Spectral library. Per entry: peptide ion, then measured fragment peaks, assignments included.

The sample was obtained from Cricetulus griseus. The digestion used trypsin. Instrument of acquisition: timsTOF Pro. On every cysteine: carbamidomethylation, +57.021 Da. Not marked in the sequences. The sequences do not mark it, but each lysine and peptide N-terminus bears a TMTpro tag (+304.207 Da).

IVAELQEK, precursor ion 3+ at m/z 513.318
120.0810 Th, 47
203.1020 Th, 65
229.0890 Th, 19
253.1050 Th, 21
253.2420 Th, 602
255.1200 Th, 23
255.2500 Th, 883
257.1420 Th, 30
257.2560 Th, 712
261.2700 Th, 793
263.2760 Th, 899
267.2900 Th, 1000
279.2090 Th, 22
287.1470 Th, 25
303.1550 Th, 19
305.2140 Th, 71 [cleaved tag]
315.1770 Th, 20
345.2950 Th, 25
349.3030 Th, 21
351.3110 Th, 28
357.3340 Th, 22
376.2920 Th, 20
390.3070 Th, 129 [a(1)]
391.1250 Th, 19
404.2870 Th, 29
417.3050 Th, 33
418.2990 Th, 364 [b(1)]
451.3210 Th, 144 [y(1)]
475.3190 Th, 26
489.3730 Th, 19 [a(2)]
517.3650 Th, 270 [b(2)]
560.4090 Th, 37 [a(3)]
562.3460 Th, 25 [y(2)-H2O]
580.3630 Th, 121 [y(2)]
588.4020 Th, 305 [b(3)]
689.4460 Th, 81
691.3920 Th, 59 [y(3)-NH3]
708.4280 Th, 50 [y(3)]
717.4450 Th, 283 [b(4)]
830.5290 Th, 30 [b(5)]
Confidence in the match: 0.98

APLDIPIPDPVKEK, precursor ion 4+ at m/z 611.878
120.0810 Th, 63
136.0780 Th, 25
140.0780 Th, 25
147.1100 Th, 26
159.1270 Th, 39
185.0910 Th, 57
206.1310 Th, 34
253.2440 Th, 608
255.2500 Th, 824
259.2620 Th, 1000
263.2760 Th, 794
267.2900 Th, 708
305.2120 Th, 20 [cleaved tag]
326.1760 Th, 47
337.2580 Th, 26
339.1820 Th, 44
347.2960 Th, 21
365.2960 Th, 69
376.2540 Th, 182 [b(1)]
377.2520 Th, 40
472.2800 Th, 22
558.3870 Th, 21 [a(3)]
575.3530 Th, 85
580.3620 Th, 24 [y(2)]
586.3880 Th, 47 [b(3)]
629.4290 Th, 80 [internal PVK]
700.4100 Th, 32
701.4110 Th, 612 [b(4)]
710.9320 Th, 47 [y(7)++]
783.4990 Th, 27
805.4490 Th, 23
813.4960 Th, 29
814.4990 Th, 212 [b(5)]
841.4950 Th, 21
856.5390 Th, 33
950.5920 Th, 26
1012.6620 Th, 60 [y(3)]
1053.6780 Th, 45
1208.7900 Th, 218 [y(5)]
1323.8040 Th, 36 [y(6)]
Confidence in the match: 0.99